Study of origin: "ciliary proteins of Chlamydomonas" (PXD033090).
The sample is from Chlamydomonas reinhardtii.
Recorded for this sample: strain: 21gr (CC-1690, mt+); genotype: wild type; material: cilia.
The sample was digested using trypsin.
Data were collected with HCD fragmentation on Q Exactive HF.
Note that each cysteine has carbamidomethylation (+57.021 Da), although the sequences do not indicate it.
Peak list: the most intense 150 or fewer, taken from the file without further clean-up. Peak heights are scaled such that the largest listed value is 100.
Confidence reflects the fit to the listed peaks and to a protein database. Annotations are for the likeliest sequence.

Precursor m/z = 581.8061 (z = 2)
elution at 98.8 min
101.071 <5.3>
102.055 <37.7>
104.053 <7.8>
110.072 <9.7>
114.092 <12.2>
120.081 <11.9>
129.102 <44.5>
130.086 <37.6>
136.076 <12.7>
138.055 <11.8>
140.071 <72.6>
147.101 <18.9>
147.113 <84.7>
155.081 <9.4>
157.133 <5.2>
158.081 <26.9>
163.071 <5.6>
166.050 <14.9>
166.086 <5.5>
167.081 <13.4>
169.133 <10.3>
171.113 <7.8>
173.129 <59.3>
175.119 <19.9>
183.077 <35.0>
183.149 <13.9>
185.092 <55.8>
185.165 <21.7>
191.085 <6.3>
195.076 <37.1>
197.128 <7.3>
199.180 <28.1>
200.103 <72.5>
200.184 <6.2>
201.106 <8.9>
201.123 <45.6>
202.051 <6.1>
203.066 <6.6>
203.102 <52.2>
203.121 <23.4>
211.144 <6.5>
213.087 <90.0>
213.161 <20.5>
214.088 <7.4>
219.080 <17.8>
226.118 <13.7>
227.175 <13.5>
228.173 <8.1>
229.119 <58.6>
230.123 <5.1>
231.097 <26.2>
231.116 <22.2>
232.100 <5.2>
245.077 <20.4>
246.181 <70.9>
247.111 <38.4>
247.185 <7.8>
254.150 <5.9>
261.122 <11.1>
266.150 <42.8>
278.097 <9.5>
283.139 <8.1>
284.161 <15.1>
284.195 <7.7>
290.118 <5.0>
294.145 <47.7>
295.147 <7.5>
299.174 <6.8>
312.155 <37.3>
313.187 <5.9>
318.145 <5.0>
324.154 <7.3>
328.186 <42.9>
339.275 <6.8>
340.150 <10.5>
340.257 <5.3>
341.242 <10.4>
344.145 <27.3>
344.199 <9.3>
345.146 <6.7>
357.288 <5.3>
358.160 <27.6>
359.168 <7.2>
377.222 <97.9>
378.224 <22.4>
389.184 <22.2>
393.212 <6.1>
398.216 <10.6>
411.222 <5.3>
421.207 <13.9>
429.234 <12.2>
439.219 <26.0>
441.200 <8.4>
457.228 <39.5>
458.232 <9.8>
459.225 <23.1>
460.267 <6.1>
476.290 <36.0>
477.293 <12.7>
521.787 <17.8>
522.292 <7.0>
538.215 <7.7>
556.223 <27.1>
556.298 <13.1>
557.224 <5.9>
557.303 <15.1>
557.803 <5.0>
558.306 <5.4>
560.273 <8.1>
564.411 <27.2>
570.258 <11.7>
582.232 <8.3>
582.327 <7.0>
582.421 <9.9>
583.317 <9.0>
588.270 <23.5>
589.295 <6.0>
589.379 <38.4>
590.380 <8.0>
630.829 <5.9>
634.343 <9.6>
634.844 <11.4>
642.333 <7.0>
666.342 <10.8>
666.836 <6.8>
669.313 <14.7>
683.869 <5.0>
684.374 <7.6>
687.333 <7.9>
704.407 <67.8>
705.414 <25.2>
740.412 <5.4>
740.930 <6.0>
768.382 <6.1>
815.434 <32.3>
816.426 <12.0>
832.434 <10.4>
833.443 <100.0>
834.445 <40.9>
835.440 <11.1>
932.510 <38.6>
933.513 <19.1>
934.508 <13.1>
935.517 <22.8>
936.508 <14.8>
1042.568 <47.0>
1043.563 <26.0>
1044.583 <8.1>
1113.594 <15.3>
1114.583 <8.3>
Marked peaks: y1 +K = 147.11, y2 +V = 246.18, y3 +M = 377.22, y4 +V = 476.29, y5 +L = 589.38, y6 +D = 704.41, y7 +E = 833.44, y8 +V = 932.51, b2 +ET = 231.10, y1-H2O = 129.10, y1-NH3 = 130.09, y2-H2O = 228.17, y7-H2O = 815.43, b2-H2O = 213.09, b3-H2O = 312.16, b4-H2O = 441.20, b5-H2O = 556.22, b6-H2O = 669.31, b7-H2O = 768.38, a1 = 102.06, a2 = 203.10, int. DLV = 328.19, int. EDL-H2O = 340.15, int. VED = 344.15, int. LVM = 344.20, int. EDL = 358.16, int. VEDL = 457.23, int. DLVM = 459.23, imm M = 104.05, b2-H2O M+1 = 214.09, b2 M+1 = 232.10, y2 M+1 = 247.19, int. VED M+1 = 345.15, int. EDL M+1 = 359.17, y3 M+1 = 378.22, int. VEDL M+1 = 458.23, y4 M+1 = 477.29, b5-H2O M+1 = 557.22, y5 M+1 = 590.38, y6 M+1 = 705.41, y7 M+1 = 834.45, y8 M+1 = 933.51
Proposed sequence: ETVEDLVMVK
Match confidence: firm
Modifications: none
Calculated monoisotopic mass: 1161.5951 Da
Error: +2.2 ppm
Matched intensity: 44%
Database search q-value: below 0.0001
Measured neutral mass: 1161.598 Da